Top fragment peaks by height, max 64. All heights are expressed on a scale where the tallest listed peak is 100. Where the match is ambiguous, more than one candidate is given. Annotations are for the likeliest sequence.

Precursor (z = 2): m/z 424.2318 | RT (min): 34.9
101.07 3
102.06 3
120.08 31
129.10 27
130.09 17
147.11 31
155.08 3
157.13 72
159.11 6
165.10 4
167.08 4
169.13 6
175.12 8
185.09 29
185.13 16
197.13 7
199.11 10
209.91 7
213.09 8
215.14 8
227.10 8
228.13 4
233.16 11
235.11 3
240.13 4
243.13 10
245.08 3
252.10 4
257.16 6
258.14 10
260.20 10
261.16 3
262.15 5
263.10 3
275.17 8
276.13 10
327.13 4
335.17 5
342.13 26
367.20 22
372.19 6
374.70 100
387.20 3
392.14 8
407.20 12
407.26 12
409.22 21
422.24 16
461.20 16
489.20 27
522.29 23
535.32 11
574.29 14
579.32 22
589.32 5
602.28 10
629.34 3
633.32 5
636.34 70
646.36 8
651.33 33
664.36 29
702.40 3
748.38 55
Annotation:
mz,ion
102.06,Imm-E
120.08,Imm-F
129.10,y1-H2O
130.09,y1-NH3
147.11,y1
169.13,a2
197.13,b2
260.20,y2
342.13,internal PED
374.70,y6²⁺
392.14,internal EDF
407.26,y3
489.20,internal PEDF
522.29,y4
602.28,internal PEDFL
633.32,y5-H2O
651.33,y5
748.38,y6
Rank 1: VPEDFLK (99%)
Calculated mass: 846.4487 Da
Explained intensity: 44%
Protein: L-dopachrome isomerase (LOC116288847, A0A6P8HG44)
Residues: 15-21
Residues whose order the peaks leave open: none

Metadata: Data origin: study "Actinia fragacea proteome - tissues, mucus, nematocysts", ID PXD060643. Sample origin: Actinia fragacea. The proteins had been digested by trypsin. The measurements were made on Q Exactive HF.